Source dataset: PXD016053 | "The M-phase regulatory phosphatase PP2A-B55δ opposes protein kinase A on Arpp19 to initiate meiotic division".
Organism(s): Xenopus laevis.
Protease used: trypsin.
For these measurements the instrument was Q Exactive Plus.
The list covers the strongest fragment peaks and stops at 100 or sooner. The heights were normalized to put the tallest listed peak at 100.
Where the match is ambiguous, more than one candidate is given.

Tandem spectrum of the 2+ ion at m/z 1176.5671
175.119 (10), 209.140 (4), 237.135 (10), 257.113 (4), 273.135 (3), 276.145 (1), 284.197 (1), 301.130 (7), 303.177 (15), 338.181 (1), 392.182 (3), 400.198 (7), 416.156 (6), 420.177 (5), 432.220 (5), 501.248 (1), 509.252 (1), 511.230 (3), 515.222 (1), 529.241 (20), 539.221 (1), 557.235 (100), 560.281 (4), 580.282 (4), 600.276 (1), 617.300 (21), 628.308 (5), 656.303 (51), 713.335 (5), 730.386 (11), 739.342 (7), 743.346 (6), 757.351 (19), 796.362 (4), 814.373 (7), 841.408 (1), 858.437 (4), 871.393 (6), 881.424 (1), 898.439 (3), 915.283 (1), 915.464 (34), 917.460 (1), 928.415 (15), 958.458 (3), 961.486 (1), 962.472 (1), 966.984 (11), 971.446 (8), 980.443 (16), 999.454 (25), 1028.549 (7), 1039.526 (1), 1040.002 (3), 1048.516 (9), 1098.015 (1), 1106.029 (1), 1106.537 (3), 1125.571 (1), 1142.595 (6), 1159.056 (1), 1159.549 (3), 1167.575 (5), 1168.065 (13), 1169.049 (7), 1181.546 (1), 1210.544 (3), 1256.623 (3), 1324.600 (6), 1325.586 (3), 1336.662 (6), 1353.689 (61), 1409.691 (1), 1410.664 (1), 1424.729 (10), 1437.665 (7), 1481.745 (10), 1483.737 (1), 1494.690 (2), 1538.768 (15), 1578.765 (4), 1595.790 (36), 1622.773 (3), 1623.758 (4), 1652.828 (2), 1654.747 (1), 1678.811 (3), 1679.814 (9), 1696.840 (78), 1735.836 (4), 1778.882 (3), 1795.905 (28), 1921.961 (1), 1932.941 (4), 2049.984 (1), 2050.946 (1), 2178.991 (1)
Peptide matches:
#1 [Acetyl]-VDYHVTGGGAPNNIGQLGQEQR, 0.99
Molecular formula: C99H154N32O35; Theoretical neutral mass: 2351.1254 Da; Precursor mass error: -2.5 ppm; Backbone bonds with an ion: 21 of 21; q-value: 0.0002; Neutral mass: 2351.120 Da
Matched peaks:
m/z 175.12: y1
m/z 209.14: HV-CO internal
m/z 237.14: HV internal
m/z 257.11: b2
m/z 273.14: YH-CO internal
m/z 301.13: YH internal
m/z 303.18: y2
m/z 338.18: HVT internal
m/z 392.18: a3
m/z 400.20: YHV internal
m/z 416.16: DYH internal
m/z 420.18: b3
m/z 432.22: y3
m/z 501.25: YHVT internal
m/z 515.22: DYHV internal
m/z 529.24: a4
m/z 539.22: b4-H2O
m/z 557.24: b4
m/z 560.28: y4
m/z 600.28: y5-NH3
m/z 617.30: y5
m/z 628.31: a5
m/z 656.30: b5
m/z 730.39: y6
m/z 739.34: b6-H2O
m/z 757.35: b6
m/z 796.36: b7-H2O
m/z 814.37: b7
m/z 841.41: y7-NH3
m/z 858.44: y7
m/z 871.39: b8
m/z 915.46: y8
m/z 928.42: b9
m/z 966.98: y19++
m/z 999.45: b10
m/z 1028.55: y9
m/z 1040.00: y20-NH3++
m/z 1048.52: y20++
m/z 1106.03: y21++
m/z 1106.54: y21++ isotope
m/z 1125.57: y10-NH3
m/z 1142.60: y10
m/z 1167.58: prec-H2O++
m/z 1168.07: prec-NH3++
m/z 1210.54: b12
m/z 1256.62: y11
m/z 1324.60: b13
m/z 1336.66: y12-NH3
m/z 1353.69: y12
m/z 1424.73: y13
m/z 1437.67: b14
m/z 1481.75: y14
m/z 1494.69: b15
m/z 1538.77: y15
m/z 1578.77: y16-NH3
m/z 1595.79: y16
m/z 1678.81: y17-H2O
m/z 1679.81: y17-NH3
m/z 1696.84: y17
m/z 1735.84: b17
m/z 1778.88: y18-NH3
m/z 1795.91: y18